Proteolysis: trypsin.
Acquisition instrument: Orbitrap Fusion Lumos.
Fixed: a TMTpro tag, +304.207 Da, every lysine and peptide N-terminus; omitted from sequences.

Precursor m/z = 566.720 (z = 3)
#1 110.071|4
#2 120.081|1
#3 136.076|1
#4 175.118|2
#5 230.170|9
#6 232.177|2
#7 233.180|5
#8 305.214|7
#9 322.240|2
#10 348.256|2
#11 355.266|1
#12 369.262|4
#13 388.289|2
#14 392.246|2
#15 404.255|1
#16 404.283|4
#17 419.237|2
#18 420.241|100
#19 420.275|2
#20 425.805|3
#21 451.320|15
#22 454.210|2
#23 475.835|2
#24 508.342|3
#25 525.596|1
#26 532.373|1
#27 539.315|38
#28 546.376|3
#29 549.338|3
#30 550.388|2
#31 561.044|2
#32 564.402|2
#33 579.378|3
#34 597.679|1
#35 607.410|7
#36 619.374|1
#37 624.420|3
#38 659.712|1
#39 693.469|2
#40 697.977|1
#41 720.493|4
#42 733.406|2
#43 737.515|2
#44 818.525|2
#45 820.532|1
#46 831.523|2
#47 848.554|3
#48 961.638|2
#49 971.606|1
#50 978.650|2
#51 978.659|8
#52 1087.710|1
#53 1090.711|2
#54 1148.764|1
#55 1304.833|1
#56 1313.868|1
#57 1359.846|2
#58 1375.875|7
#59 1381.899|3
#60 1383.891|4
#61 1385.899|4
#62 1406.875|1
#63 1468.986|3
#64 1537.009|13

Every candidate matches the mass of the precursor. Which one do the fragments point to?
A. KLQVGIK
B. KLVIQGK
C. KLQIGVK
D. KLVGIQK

Choose C, KLQIGVK.

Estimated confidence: 99%
Peak labels:
  305.21 intact tag
  369.26 b1++
  425.81 b2++
  451.32 y1
  532.37 y2-H2O
  546.38 b4++
  550.39 y2
  561.04 p-NH3+++
  607.41 y3
  624.42 b6++
  720.49 y4
  737.52 b1
  831.52 y5-NH3
  848.55 y5
  961.64 y6
  978.66 b3
  1148.76 b5